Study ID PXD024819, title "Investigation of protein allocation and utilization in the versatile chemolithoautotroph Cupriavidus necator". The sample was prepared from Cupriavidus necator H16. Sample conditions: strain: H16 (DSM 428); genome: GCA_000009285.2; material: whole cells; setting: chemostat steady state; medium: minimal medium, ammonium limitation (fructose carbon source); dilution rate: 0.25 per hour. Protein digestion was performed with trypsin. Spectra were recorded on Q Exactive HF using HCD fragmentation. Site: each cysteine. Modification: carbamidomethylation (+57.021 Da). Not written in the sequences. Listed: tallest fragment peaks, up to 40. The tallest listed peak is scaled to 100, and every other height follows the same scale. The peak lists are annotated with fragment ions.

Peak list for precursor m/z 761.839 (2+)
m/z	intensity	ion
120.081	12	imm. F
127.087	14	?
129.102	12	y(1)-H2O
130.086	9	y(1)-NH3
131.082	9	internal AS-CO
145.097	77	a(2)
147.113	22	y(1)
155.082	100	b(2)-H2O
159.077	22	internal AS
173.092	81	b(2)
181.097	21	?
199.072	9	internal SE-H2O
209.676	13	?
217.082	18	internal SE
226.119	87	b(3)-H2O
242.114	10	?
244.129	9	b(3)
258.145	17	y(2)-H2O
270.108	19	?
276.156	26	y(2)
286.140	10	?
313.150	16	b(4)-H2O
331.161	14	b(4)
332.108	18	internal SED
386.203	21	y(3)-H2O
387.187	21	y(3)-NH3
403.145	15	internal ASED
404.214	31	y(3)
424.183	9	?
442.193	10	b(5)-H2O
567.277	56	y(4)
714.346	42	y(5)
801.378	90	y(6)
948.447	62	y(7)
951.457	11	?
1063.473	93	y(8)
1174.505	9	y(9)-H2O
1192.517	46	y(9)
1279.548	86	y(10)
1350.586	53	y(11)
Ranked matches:
  ATASEDFSFYQEK 0.99
Elemental formula: C68H95N15O25 | Theoretical neutral mass: 1521.6624 Da | Intensity explained: 92% | Cleavages seen: 11 of 12 | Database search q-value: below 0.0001 | Order taken from the database: A1-T2